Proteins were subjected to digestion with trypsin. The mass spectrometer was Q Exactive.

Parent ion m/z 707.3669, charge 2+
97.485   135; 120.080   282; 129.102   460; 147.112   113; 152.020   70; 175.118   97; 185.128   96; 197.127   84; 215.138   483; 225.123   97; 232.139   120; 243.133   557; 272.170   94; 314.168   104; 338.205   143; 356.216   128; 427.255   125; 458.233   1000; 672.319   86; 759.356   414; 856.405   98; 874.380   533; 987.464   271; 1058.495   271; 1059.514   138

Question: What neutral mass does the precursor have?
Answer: That works out to 1412.719 Da: (m/z − 1.00728) × 2.

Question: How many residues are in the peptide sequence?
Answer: It has 13 residues.

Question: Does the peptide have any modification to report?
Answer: Negative.

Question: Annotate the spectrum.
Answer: {"175.118": "y1", "232.139": "y2", "458.233": "y4", "672.319": "y6", "759.356": "y7", "874.380": "y8", "987.464": "y9", "1058.495": "y10", "243.133": "b2", "356.216": "b3", "427.255": "b4", "225.123": "b2-H2O", "338.205": "b3-H2O", "215.138": "a2", "185.128": "int LA"}

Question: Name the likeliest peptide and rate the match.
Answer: ELLALDSVDPEGR
Confidence in the match: very high

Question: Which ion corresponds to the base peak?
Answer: Ion y4 is the peak at m/z 458.233: the last 4 residues (PEGR), charge 1+.

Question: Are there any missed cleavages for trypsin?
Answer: No missed cleavages.